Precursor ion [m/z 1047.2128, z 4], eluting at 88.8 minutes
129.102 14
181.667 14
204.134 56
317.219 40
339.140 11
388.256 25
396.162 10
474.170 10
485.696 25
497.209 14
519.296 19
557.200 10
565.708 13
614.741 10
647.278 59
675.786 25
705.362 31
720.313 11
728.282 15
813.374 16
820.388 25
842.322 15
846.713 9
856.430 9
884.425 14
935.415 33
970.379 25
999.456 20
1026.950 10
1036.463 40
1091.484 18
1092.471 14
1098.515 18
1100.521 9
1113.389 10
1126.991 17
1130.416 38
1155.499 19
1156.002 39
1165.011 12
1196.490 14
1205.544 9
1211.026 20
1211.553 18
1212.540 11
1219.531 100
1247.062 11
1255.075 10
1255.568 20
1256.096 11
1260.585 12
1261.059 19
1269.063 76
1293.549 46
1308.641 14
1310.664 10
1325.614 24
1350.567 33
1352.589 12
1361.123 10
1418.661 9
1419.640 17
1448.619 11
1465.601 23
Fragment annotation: y2 +GK (204.134) | y3 +L (317.219) | y4 +A (388.256) | y5 +M (519.296) | y7 +GE (705.362) | y8 +D (820.388) | y9 +D (935.415) | y10 +T (1036.463) | y11 +C(cam) (1196.490) | y12 +P (1293.549) | y12++ (647.278) | y13 +G (1350.567) | y13++ (675.786) | y14 +D (1465.601) | b3 +SNH (339.140) | b4 +G (396.162) | b5 +T (497.209) | b7 +C(cam)A (728.282) | b8 +N (842.322) | b9 +Q (970.379) | b9++ (485.696) | b10 +C(cam) (1130.416) | b10++ (565.708) | b13++ +PIV (720.313) | b19++ (1026.950) | b20++ +E (1091.484) | b21++ +A (1126.991) | b22++ +G (1155.499) | b23++ +Q (1219.531) | b24++ +V (1269.063) | b25++ +I (1325.614) | b26++ +A (1361.123) | b27++ +D (1418.661) | y1-H2O (129.102) | b10-NH3 (1113.389) | b10-NH3++ (557.200) | b23-NH3++ (1211.026) | b22++ isotope (1156.002)
Proposed peptides:
  SNHGTC(cam)ANQC(cam)PIVDAGDRVEAGQVIADGPC(cam)TDDGEMALGK	99%
Mods: carbamidomethylation on C6, carbamidomethylation on C10 and carbamidomethylation on C30 | Chemical formula: C167H269N53O65S4 | Error: -0.8 ppm | Protein: DNA-directed RNA polymerase subunit beta (rpoB, P9WGY9) | Protein positions: 678-717 | Organism: Mycobacterium tuberculosis | Observed mass: 4184.822 Da | Residues the ladder does not order: S1-H3, C6-A7, P11-V13, D14-V19, G34-E35, G39-K40

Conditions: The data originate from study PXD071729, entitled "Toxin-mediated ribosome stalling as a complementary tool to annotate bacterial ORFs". The sample comes from Mycobacterium tuberculosis H37Rv. Proteins were proteolysed with trypsin. Mass spectrometer: Orbitrap Eclipse.